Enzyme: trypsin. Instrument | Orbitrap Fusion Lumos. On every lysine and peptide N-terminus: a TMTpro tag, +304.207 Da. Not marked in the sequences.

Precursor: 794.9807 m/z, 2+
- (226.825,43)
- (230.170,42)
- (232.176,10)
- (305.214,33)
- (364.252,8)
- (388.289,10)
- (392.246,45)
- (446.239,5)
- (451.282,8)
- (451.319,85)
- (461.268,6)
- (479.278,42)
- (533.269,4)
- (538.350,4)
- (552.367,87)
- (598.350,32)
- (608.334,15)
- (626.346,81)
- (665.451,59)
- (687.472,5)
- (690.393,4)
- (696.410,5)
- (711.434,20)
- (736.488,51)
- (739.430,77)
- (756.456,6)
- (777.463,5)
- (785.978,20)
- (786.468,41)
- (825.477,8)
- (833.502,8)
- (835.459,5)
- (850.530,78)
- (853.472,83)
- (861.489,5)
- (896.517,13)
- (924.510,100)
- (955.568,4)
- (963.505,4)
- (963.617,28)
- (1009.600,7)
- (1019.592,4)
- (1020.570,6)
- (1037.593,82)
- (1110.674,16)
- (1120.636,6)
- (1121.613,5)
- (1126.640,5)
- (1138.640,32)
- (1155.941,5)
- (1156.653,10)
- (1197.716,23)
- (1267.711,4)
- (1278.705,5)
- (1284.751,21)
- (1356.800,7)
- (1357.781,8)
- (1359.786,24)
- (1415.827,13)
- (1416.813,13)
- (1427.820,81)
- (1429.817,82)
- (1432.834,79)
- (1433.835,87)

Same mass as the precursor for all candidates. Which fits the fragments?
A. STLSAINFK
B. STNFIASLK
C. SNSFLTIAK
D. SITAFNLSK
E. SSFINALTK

Option E. Counting the matched b and y ions gives 4 for A, 4 for B, 6 for C, 5 for D and 16 for E.

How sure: confident
Fragment ions:
| m/z | ion |
|---|---|
| 451.319 | y1 |
| 552.367 | y2 |
| 665.451 | y3 |
| 736.488 | y4 |
| 850.530 | y5 |
| 963.617 | y6 |
| 1110.674 | y7 |
| 1197.716 | y8 |
| 392.246 | b1 |
| 479.278 | b2 |
| 626.346 | b3 |
| 739.430 | b4 |
| 853.472 | b5 |
| 924.510 | b6 |
| 1037.593 | b7 |
| 1138.640 | b8 |
| 833.502 | y5-NH3 |
| 461.268 | b2-H2O |
| 608.334 | b3-H2O |
| 835.459 | b5-H2O |
| 1020.570 | b7-NH3 |
| 1120.636 | b8-H2O |
| 1121.613 | b8-NH3 |
| 364.252 | a1 |
| 451.282 | a2 |
| 598.350 | a3 |
| 711.434 | a4 |
| 825.477 | a5 |
| 896.517 | a6 |
| 1009.600 | a7 |
| 785.978 | p-H2O++ |
| 786.468 | p-NH3++ |
| 446.239 | FINA internal |
| 305.214 | cleaved tag |